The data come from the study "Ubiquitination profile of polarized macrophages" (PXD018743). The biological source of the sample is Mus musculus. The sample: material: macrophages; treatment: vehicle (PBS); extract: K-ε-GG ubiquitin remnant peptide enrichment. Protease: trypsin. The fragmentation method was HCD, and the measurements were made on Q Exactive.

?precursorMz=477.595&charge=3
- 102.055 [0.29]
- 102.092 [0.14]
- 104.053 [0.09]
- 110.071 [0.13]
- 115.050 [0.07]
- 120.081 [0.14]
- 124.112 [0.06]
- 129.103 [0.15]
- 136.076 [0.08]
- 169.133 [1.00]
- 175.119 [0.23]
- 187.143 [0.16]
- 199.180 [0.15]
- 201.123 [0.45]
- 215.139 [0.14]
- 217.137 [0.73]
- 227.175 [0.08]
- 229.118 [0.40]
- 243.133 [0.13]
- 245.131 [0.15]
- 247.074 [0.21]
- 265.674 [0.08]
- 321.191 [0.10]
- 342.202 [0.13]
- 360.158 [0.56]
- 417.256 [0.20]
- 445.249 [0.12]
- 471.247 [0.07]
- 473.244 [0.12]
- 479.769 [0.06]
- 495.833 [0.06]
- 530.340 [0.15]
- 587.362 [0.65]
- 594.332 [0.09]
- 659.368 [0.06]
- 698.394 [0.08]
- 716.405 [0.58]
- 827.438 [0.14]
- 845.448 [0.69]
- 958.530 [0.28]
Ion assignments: 175.119 -> y1 +R | 417.256 -> y2 +K(+114.04) | 530.340 -> y3 +L | 265.674 -> y3++ | 587.362 -> y4 +G | 716.405 -> y5 +E | 845.448 -> y6 +E | 958.530 -> y7 +L | 479.769 -> y7++ | 245.131 -> b2 +LM | 360.158 -> b3 +D | 473.244 -> b4 +L | 698.394 -> y5-H2O | 827.438 -> y6-H2O | 217.137 -> a2 | 445.249 -> a4 | 199.180 -> int. LL-CO | 201.123 -> int. DL-CO | 215.139 -> int. LE-CO | 227.175 -> int. LL | 229.118 -> int. DL | 243.133 -> int. LE | 247.074 -> int. MD | 342.202 -> int. DLL | 471.247 -> int. DLLE | 102.055 -> imm. E | 104.053 -> imm. M
Call: LMDLLEEGLK(+114.04)R
Certainty: near certain, 99%
Modifications: a diglycine remnant of ubiquitin on K10
Calculated monoisotopic mass: 1429.7599 Da
Matched intensity: 76%
Bond coverage: 9 of 10
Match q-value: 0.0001
Organism: Mus musculus